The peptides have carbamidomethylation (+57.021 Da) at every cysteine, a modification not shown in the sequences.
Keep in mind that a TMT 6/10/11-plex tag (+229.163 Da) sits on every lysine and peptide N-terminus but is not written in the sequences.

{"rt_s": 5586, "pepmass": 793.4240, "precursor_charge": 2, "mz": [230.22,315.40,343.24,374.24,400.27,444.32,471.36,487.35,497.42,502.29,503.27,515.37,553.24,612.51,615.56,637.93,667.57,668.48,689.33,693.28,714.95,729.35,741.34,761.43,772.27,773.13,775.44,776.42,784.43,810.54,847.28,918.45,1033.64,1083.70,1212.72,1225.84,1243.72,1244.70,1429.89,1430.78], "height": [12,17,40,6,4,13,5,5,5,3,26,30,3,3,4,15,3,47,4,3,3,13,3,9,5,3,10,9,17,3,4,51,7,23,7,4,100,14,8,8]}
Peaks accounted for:
mz,ion
374.24,y4
503.27,y5
689.33,y7
776.42,y8
918.45,y10
1033.64,y11
1243.72,y13
343.24,b1
668.48,b4
810.54,b6
1083.70,b9
1212.72,b10
315.40,a1
784.43,prec-H2O++
1244.70,y13 M+1
Rank 1: LPLDAASADEAAGR (secure)
Elemental formula: C64[13C]4H113N18[15N]O24
Precursor error: +1.5 ppm
Intensity explained: 68%
Species: Paratrimastix pyriformis
Precursor neutral mass: 1584.833 Da
Order not fixed by the main ion series: P2-L3, A8-D9, A11-R14

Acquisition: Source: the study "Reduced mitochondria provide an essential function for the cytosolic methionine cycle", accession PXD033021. Sampled organism(s): Paratrimastix pyriformis. Conditions of this sample: material: cells; tmt channels: differential centrifugation subcellular fractions (LOPIT). Proteolysis was carried out with trypsin. Acquired on Orbitrap Fusion with CID. Fragment masses are of low resolution, good to about 0.5 m/z.